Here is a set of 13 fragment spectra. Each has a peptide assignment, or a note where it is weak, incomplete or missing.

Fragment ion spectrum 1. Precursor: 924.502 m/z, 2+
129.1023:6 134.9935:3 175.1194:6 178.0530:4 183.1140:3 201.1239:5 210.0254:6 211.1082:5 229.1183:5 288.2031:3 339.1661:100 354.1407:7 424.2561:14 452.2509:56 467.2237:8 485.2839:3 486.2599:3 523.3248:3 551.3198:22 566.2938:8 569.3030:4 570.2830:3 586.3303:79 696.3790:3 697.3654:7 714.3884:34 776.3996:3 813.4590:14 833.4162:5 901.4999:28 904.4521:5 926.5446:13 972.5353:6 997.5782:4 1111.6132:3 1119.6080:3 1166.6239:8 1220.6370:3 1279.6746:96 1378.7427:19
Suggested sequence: KPGM[Oxidation]VVTFAPAGVTTEVK 0.50 or KP[Oxidation]GMVVTFAPAGVTTEVK 0.10
Annotation for the first candidate: y(1)-H2O at 129.1023, y(9) at 901.4999, y(10) at 972.5353, y(11) at 1119.6080, y(12) at 1220.6370

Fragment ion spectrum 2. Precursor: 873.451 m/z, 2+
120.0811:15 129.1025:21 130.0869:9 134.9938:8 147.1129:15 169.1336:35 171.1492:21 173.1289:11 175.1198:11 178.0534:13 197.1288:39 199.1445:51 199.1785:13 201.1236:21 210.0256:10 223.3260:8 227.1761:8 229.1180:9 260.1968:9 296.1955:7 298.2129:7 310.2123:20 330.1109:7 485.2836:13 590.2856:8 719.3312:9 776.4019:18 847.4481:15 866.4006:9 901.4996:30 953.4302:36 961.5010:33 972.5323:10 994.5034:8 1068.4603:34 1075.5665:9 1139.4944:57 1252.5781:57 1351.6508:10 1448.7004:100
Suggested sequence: VVVPVLADSFEQEASR 0.90
Calculated monoisotopic mass: 1744.8996 Da
Matched intensity: 64%
Bonds covered: 11 of 15
Source protein: ATP-dependent RNA helicase DOB1 (MTR4, P47047)
Taxon: Saccharomyces cerevisiae
Annotation: immonium F at 120.0811, internal VP-CO at 169.1336, a(2) at 171.1492, y(1) at 175.1198, internal VP at 197.1288, b(2) at 199.1445, internal VVP at 296.1955, b(3) at 298.2129, internal PVL at 310.2123, y(5) at 590.2856, y(6) at 719.3312, y(7) at 866.4006, y(8) at 953.4302, y(9) at 1068.4603, y(10) at 1139.4944, y(11) at 1252.5781, y(12) at 1351.6508, y(13) at 1448.7004

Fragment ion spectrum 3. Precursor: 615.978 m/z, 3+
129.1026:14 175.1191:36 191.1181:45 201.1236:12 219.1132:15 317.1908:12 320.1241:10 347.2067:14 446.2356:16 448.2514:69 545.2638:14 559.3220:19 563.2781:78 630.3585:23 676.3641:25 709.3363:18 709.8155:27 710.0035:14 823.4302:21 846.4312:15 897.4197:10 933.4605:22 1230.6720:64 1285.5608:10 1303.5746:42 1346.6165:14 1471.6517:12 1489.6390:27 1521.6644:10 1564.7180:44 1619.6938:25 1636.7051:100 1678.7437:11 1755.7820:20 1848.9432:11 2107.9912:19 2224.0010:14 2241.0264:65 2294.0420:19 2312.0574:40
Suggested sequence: VSNELEQLSSEALEAAR 0.90
Calculated monoisotopic mass: 1844.9116 Da
Matched intensity: 13%
Bonds covered: 7 of 16
Source protein: Large ribosomal subunit protein uL16 (RPL10, P41805)
Taxon: Saccharomyces cerevisiae
Annotation: y(1) at 175.1191, y(3) at 317.1908, y(4) at 446.2356, y(5) at 559.3220, y(6) at 630.3585, y(8) at 846.4312, y(9) at 933.4605

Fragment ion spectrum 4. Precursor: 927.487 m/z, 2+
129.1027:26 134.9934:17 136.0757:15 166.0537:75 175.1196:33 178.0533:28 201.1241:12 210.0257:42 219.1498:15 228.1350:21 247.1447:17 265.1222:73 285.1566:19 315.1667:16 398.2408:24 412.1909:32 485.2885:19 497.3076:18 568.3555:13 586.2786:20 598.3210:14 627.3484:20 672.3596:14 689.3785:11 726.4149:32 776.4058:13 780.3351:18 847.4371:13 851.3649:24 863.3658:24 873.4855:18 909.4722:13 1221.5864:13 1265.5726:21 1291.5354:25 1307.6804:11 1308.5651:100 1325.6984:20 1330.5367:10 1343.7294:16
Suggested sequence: INSSTTIKPTATQVFVM[Oxidation] 0.80
Annotation: y(1) at 166.0537, y(2)-CH4SO at 201.1241, b(2) at 228.1350, y(2) at 265.1222, b(3) at 315.1667, internal KPTA at 398.2408, y(3) at 412.1909, b(6)-H2O at 586.2786, internal PTATQV at 598.3210, b(13)++ at 672.3596, b(13)-H2O at 1325.6984, b(13) at 1343.7294

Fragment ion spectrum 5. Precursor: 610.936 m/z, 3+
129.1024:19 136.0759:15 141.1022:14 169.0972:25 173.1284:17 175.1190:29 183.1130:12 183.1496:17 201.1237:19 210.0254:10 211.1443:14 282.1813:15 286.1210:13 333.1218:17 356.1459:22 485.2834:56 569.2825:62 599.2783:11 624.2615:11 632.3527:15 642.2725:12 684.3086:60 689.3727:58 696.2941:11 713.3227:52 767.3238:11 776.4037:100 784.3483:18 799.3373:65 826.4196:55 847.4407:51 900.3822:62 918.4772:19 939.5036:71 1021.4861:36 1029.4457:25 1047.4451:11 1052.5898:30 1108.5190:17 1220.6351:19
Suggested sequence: NPEETAAAFTDDGW[Trp->Kynurenin]FR 0.85
Calculated monoisotopic mass: 1829.7857 Da
Matched intensity: 32%
Bonds covered: 7 of 15
Source protein: Long-chain-fatty-acid--CoA ligase 4 (FAA4, P47912)
Taxon: Saccharomyces cerevisiae
Annotation: y(1) at 175.1190, internal PEE at 356.1459, y(4) at 569.2825, b(6)-H2O at 624.2615, b(6) at 642.2725, y(5) at 684.3086, b(8)-NH3 at 767.3238, b(8) at 784.3483, y(6) at 799.3373, y(7) at 900.3822, y(8)-H2O at 1029.4457, y(8) at 1047.4451

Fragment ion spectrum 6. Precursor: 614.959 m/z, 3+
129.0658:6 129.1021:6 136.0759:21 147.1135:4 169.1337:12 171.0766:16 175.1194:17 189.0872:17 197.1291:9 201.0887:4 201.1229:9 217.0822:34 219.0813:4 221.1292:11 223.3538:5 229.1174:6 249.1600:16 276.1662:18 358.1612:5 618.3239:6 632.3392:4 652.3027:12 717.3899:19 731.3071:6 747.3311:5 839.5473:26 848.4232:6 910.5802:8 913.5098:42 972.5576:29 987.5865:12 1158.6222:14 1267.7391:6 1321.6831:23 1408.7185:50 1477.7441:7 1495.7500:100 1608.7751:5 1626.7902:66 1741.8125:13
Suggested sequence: TDMSSYADALREVSAAR 0.99
Calculated monoisotopic mass: 1841.8578 Da
Matched intensity: 62%
Bonds covered: 9 of 16
Annotation: immonium Y at 136.0759, y(1) at 175.1194, a(2) at 189.0872, internal EV-CO at 201.1229, b(2) at 217.0822, internal MS at 219.0813, internal EV at 229.1174, y(6) at 632.3392, y(9) at 972.5576, y(11) at 1158.6222, y(12) at 1321.6831, y(13) at 1408.7185, y(14)-H2O at 1477.7441, y(14) at 1495.7500, y(15)-H2O at 1608.7751, y(15) at 1626.7902, y(16) at 1741.8125

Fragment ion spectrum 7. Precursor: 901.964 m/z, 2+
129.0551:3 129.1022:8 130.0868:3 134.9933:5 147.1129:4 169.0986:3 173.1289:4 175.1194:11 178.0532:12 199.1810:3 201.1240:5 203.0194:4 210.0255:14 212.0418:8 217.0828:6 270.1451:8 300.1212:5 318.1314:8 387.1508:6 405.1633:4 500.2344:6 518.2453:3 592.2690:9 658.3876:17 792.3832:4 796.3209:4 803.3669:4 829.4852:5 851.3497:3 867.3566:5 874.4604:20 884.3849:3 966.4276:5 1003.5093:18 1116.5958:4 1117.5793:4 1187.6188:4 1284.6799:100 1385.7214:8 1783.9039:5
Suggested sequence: LSSETPALESEGPQTKK with an M+1 precursor 0.99
Calculated monoisotopic mass: 1800.9105 Da
Matched intensity: 67%
Bonds covered: 9 of 16
Source protein: Multisite-specific tRNA:(cytosine-C(5))-methyltransferase (NCL1, P38205)
Taxon: Saccharomyces cerevisiae
Annotation: y(1)-H2O at 129.1022, y(1)-NH3 at 130.0868, y(1) at 147.1129, internal PA at 169.0986, a(2) at 173.1289, b(2) at 201.1240, internal SE at 217.0828, b(3)-H2O at 270.1451, internal SET-H2O at 300.1212, internal SET at 318.1314, internal SSET at 405.1633, b(5)-H2O at 500.2344, b(5) at 518.2453, y(6) at 658.3876, y(8) at 874.4604, y(9) at 1003.5093, y(10) at 1116.5958, y(11) at 1187.6188, y(12) at 1284.6799, y(13) at 1385.7214

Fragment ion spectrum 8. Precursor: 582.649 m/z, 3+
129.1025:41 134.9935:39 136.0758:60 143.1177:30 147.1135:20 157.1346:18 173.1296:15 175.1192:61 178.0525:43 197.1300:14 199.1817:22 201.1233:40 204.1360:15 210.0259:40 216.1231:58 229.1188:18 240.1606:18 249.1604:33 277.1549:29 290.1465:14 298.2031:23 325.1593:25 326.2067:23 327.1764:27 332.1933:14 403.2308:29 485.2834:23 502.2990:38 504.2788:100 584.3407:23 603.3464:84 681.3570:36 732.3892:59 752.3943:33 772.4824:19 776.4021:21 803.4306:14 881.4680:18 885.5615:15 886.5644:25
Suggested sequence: LDNKLIDEAEVTLDR with an M+2 precursor 0.90
Calculated monoisotopic mass: 1742.9050 Da
Matched intensity: 36%
Bonds covered: 9 of 14
Source protein: Glutamate synthase [NADH] (GLT1, Q12680)
Taxon: Saccharomyces cerevisiae
Annotation: y(1) at 175.1192, a(2) at 201.1233, b(2) at 229.1188, y(2) at 290.1465, y(3) at 403.2308, y(4) at 504.2788, b(5) at 584.3407, y(5) at 603.3464, y(6) at 732.3892, b(14)-H2O++ at 776.4021, y(7) at 803.4306

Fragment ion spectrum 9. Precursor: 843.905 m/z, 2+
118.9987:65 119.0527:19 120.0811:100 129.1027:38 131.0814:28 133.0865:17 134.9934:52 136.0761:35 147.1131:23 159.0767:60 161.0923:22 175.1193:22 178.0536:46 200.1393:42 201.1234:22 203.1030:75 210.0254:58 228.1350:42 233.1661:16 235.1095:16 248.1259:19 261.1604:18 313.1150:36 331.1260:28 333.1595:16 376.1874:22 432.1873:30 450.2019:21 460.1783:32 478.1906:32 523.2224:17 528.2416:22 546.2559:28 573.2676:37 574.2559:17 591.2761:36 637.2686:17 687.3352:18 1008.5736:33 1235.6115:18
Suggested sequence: ESNFLIDFLM[Oxidation]GGVSAA 0.90
Calculated monoisotopic mass: 1685.7971 Da
Matched intensity: 34%
Bonds covered: 5 of 15
Source protein: ADP,ATP carrier protein 2 (PET9, P18239)
Taxon: Saccharomyces cerevisiae
Annotation: immonium F at 120.0811, y(2) at 161.0923, y(3) at 248.1259, b(3)-H2O at 313.1150, b(3) at 331.1260, internal IDF at 376.1874, a(4) at 450.2019, b(4)-H2O at 460.1783, b(4) at 478.1906, internal DFLM[Oxidation] at 523.2224, b(5)-H2O at 573.2676, b(5)-NH3 at 574.2559, b(5) at 591.2761, b(6)-NH3 at 687.3352

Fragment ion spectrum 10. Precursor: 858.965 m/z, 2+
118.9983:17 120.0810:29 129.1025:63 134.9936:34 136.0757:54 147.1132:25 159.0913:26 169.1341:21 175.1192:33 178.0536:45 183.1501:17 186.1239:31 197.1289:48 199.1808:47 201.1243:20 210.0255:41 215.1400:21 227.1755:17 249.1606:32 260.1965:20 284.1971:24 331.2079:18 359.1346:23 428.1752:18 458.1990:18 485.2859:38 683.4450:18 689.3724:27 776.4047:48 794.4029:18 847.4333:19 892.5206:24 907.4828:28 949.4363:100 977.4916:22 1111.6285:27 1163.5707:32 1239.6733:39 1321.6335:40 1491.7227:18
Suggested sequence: VPLSDNAIIEANLGKY 0.60
Annotation: immonium Y at 136.0757, a(2) at 169.1341, b(2) at 197.1289, y(7)-H2O at 776.4047, y(7) at 794.4029, y(8) at 907.4828

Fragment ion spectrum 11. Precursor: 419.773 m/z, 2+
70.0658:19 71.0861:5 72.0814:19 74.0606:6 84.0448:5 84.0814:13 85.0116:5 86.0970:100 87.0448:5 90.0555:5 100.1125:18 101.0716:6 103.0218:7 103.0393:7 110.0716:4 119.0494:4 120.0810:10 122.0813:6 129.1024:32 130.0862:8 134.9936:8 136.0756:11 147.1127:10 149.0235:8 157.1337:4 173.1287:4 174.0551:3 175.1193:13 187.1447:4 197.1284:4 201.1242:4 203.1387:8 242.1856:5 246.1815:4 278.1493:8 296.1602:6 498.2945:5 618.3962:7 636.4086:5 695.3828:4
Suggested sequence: LKVPPTIA 0.55
Annotation: immonium P at 70.0658, immonium V at 72.0814, immonium T at 74.0606, immonium K-NH3 at 84.0814, immonium L/I at 86.0970, y(1) at 90.0555, internal VP at 197.1284, y(2) at 203.1387, b(2) at 242.1856, internal PPT-H2O at 278.1493, internal PPT at 296.1602, y(5) at 498.2945, b(6)-H2O at 618.3962, b(6) at 636.4086

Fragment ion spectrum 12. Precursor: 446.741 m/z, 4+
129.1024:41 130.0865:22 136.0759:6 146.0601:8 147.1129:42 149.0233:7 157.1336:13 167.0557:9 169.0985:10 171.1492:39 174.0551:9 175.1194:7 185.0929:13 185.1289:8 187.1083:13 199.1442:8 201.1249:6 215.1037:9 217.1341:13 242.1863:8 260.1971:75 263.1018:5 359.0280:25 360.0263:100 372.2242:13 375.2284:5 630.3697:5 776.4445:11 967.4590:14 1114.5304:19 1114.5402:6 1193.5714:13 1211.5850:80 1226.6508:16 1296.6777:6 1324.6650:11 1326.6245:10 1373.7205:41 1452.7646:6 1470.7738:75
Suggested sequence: VVDPFTRKEW[Trp->Kynurenin]FDIK 0.80
Annotation: y(1)-H2O at 129.1024, y(1)-NH3 at 130.0865, y(1) at 147.1129, a(2) at 171.1492, b(2) at 199.1442, y(2)-H2O at 242.1863, y(2) at 260.1971, y(3) at 375.2284, internal PFTRK at 630.3697, y(9) at 1226.6508, y(10) at 1373.7205, y(11)-H2O at 1452.7646, y(11) at 1470.7738

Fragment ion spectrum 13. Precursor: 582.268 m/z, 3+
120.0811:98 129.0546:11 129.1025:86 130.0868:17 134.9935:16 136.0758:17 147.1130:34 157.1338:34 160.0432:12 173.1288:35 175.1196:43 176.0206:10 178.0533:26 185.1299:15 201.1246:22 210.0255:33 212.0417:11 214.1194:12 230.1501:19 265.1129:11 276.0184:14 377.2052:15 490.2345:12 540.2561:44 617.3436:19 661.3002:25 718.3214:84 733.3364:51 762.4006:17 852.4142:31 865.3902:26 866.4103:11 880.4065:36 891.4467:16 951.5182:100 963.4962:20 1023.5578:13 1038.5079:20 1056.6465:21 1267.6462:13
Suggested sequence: R[Methyl]GGYGNGGFFGGNNGGSR 0.35
Annotation: immonium F at 120.0811, immonium Y at 136.0758, y(1) at 175.1196, y(5) at 490.2345, y(7) at 661.3002, y(8) at 718.3214, b(8) at 733.3364, a(9) at 852.4142, y(9) at 865.3902, b(9) at 880.4065

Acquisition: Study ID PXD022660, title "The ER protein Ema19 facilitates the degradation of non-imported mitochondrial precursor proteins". Species in the dataset: Chlamydomonas reinhardtii and Saccharomyces cerevisiae. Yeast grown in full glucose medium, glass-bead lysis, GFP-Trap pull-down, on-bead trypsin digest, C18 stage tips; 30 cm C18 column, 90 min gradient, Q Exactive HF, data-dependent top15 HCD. The peptides result from digestion with trypsin. Which instrument? Q Exactive HF. Fragment m/z values are singly charged equivalents where a charge could be assigned, and as recorded otherwise.